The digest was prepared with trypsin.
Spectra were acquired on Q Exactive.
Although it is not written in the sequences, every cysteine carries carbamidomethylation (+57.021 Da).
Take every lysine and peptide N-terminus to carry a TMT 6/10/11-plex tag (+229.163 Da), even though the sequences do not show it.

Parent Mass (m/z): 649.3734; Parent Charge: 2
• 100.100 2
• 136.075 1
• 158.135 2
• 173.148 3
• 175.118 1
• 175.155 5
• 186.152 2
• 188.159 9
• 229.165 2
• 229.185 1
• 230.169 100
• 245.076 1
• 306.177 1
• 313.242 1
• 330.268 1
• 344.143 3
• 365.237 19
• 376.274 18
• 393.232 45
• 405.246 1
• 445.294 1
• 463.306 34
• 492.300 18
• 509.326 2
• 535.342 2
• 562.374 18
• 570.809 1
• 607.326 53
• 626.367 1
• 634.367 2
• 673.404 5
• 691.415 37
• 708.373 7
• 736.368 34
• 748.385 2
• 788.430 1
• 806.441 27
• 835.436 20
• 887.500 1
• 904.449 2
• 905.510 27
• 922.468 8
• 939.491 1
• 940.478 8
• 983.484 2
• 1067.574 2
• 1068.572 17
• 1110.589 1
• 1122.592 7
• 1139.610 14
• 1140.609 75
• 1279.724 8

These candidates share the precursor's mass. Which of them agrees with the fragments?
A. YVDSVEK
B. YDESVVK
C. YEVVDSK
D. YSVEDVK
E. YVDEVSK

Candidate E: YVDEVSK.

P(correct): 99%
Fragment annotation:
intact tag 230.169
b3 607.326
b1 393.232
y4 691.415
b4 736.368
y2 463.306
y5 806.441
y6 905.510
b5 835.436
a1 365.237
y3 562.374
y1 376.274
b2 492.300
b6 922.468
a4 708.373
y4-H2O 673.404
int VDE 344.143
b6-H2O 904.449
imm(Y) 136.075
y5-H2O 788.430
y2-H2O 445.294
y6-H2O 887.500
int DE 245.076